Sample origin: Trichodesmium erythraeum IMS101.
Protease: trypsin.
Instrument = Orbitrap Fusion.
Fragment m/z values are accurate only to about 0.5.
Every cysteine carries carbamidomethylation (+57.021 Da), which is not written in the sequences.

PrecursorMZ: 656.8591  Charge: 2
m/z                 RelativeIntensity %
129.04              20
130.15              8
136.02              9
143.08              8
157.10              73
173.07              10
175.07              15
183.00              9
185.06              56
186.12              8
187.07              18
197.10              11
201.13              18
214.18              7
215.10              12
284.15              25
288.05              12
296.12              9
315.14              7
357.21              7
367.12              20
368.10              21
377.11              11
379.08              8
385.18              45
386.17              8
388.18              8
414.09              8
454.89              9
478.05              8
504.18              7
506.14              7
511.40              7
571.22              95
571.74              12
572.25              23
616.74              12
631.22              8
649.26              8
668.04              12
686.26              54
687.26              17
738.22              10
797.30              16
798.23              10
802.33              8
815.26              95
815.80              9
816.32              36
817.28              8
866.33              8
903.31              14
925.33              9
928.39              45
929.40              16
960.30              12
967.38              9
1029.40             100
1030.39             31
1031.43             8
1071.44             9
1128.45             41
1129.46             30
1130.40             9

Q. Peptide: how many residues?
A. 12 residues.

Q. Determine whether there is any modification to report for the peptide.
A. None to report.

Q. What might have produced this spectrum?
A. {"AIVTLEDGEPIR": "99%"}

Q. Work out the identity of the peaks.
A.
157.10 a2
175.07 y1
185.06 b2
284.15 b3
288.05 y2
357.21 a4
367.12 b4-H2O or y3-H2O
368.10 y3-NH3 or b4-NH3
385.18 y3 or b4
506.14 y9-H2O^2
571.22 y5
686.26 y6
687.26 y6 13C
797.30 y7-H2O
815.26 y7
928.39 y8
929.40 y8 13C
1029.40 y9
1030.39 y9 13C
1128.45 y10
1129.46 y10 13C

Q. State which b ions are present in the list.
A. b2 and b3.

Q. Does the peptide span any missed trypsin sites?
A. There are none.

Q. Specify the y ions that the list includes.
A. y1, y2, y5, y6, y7, y8, y9 and y10.